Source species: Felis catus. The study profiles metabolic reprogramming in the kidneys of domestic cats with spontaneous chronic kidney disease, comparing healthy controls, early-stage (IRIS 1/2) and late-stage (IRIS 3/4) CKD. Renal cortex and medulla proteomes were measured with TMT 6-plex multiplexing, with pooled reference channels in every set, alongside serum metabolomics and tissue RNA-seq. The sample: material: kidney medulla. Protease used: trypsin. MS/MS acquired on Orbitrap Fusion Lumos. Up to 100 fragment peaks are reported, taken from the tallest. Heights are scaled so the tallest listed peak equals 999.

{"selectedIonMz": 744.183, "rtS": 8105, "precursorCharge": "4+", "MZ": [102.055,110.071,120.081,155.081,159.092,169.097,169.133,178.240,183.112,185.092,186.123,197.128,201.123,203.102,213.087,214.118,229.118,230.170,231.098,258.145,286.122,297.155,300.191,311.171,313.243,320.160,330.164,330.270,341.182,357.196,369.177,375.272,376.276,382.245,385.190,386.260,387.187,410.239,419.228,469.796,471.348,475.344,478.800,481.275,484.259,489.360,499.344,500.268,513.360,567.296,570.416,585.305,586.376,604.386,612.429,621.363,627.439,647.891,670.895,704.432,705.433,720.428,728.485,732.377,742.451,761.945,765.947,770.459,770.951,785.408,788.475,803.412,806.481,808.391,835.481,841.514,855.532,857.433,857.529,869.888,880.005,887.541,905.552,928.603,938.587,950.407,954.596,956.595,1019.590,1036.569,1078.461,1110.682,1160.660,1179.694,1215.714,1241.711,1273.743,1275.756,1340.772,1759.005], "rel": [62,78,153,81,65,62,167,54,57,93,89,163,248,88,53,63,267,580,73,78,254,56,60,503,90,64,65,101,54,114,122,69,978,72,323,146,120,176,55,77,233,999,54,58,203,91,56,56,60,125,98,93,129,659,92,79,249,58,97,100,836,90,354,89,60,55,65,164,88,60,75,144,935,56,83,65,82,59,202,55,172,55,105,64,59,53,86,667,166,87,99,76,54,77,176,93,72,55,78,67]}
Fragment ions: imm(E) = 102.055, imm(F) = 120.081, internal PG = 155.081, internal AP = 169.097, internal PV-CO = 169.133, internal TT-H2O = 185.092, internal VN-CO = 186.123, internal PV = 197.128, a2 = 201.123, internal TT = 203.102, internal ET-H2O = 213.087, internal VN = 214.118, b2 = 229.118, cleaved tag = 230.170, internal ET = 231.098, internal TGV = 258.145, internal PGM = 286.122, internal VVT = 300.191, internal PVN = 311.171, internal TFA = 320.160, b3 = 330.164, b4-H2O = 369.177, y1 = 376.276, internal PGMV = 385.190, b4 = 387.187, internal PVNV = 410.239, internal VTFA = 419.228, b7-H2O 2+ = 469.796, internal LK(+229.16) = 471.348, y2 = 475.344, b7 2+ = 478.800, internal PGMVV = 484.259, internal VLK(+229.16) = 570.416, internal PGMVVT = 585.305, y3-H2O = 586.376, y3 = 604.386, b10 2+ = 621.363, internal GVLK(+229.16) = 627.439, b11 2+ = 670.895, y4 = 705.433, b12 2+ = 720.428, b13-H2O 2+ = 761.945, b13 2+ = 770.951, y5-H2O = 788.475, y5 = 806.481, b14-H2O 2+ = 835.481, b15 2+ = 880.005, y6-H2O = 887.541, y6 = 905.552, a7 = 928.603, b7-H2O = 938.587, b7 = 956.595, y7 = 1019.590, y9 = 1215.714, b10 = 1241.711, b11 = 1340.772, b15 = 1759.005
Candidate: VETGVLK(+229.16)PGMVVTFAPVNVTTEVK(+229.16)
Match confidence: almost certain
Share of listed intensity explained: 76%
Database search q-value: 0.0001
Protein: Elongation factor 1-alpha 1 (EEF1A1, Q66RN5)
Precursor neutral mass: 2972.703 Da
Residues whose order the peaks leave open: V1-E2, V5-K7, P8-M10, F14-A15, P16-V17